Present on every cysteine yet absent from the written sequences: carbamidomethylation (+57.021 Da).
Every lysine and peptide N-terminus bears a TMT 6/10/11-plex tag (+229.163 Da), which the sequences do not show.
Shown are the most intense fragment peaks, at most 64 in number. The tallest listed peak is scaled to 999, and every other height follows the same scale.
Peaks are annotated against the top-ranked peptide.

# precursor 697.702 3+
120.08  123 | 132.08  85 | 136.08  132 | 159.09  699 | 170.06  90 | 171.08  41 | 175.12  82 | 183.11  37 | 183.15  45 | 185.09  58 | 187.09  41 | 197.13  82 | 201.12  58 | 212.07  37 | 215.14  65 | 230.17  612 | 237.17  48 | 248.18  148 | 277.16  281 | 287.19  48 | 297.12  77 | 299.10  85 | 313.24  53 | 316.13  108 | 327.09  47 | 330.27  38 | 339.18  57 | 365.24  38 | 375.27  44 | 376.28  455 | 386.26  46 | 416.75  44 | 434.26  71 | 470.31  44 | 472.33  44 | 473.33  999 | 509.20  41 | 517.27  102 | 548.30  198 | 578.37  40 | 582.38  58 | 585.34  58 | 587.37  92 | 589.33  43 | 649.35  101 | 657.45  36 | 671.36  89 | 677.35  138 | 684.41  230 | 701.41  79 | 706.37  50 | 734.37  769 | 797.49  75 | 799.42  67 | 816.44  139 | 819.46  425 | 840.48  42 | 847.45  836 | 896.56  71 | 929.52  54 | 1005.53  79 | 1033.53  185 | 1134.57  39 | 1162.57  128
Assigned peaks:
Imm-F	120.08
Imm-W	159.09
cleaved tag	230.17
y2++	237.17
b1+	287.19
WE internal	316.13
y1+	376.28
b2+	434.26
y2+	473.33
b3+	548.30
y3+	587.37
a4+	649.35
b4+	677.35
y4+	701.41
a5+	706.37
b5+	734.37
y5-NH3+	799.42
y5+	816.44
a6+	819.46
b6+	847.45
y6+	929.52
a7+	1005.53
b7+	1033.53
a8+	1134.57
b8+	1162.57
Sequence: GFNEGLWEIDNNPK
Probability: 99%
Chemical formula: C89[13C]8H145N21[15N]2O28
Theoretical neutral mass: 2090.0838 Da
Explained intensity: 70%
Cleavages seen: 13 of 13
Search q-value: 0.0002
Protein: PC4 and SFRS1-interacting protein (Psip1, Q812D1)
Residues: 76-89
Taxon: Rattus norvegicus
Residues the ladder does not order: none

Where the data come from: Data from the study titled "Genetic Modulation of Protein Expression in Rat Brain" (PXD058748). The sample analysed here came from Rattus norvegicus. Conditions of this sample: material: whole brain. Proteins were proteolysed with trypsin. The instrument in this experiment was Orbitrap Fusion; ions were fragmented by HCD.